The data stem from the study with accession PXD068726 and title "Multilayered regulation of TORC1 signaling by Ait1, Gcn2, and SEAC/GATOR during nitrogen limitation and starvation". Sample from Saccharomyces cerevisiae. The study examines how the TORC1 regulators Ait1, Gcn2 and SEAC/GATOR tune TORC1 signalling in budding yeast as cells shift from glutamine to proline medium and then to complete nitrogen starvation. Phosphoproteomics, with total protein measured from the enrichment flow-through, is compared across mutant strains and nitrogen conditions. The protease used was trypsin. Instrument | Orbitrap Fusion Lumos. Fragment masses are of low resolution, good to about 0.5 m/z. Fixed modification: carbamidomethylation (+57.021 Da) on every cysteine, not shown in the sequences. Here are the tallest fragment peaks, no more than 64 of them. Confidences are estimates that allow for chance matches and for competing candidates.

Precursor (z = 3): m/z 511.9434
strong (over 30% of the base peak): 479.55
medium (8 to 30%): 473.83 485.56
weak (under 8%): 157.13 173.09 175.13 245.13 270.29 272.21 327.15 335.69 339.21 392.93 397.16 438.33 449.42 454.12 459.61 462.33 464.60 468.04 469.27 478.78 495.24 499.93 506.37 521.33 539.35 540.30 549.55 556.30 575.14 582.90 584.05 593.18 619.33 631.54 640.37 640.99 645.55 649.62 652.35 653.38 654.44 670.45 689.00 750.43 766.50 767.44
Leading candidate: RLS[+79.9663]VTLNNAGRPR
Confidence: secure
Next best: nothing close
Mods: phosphorylation on S3
Molecular formula: C60H109N24O21P
Calculated monoisotopic mass: 1532.7937 Da
Precursor error: +9.6 ppm
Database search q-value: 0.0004
From protein: Vacuolar amino acid transporter 1 (AVT1, P47082)
Residues: 113-125
Organism: Saccharomyces cerevisiae
Measured neutral mass: 1532.808 Da
Residues the ladder does not order: R1-S3, V4-A9, G10-R11, P12-R13
Fragment annotation: 479.55 (parent-H3PO4+++), 485.56 (y4), 584.05 (y11-H3PO4++), 272.21 (y2), 640.37 (y12-H3PO4++), 549.55 (y10++), 339.21 (b3-H3PO4), 767.44 (y7-NH3), 438.33 (b4-H3PO4)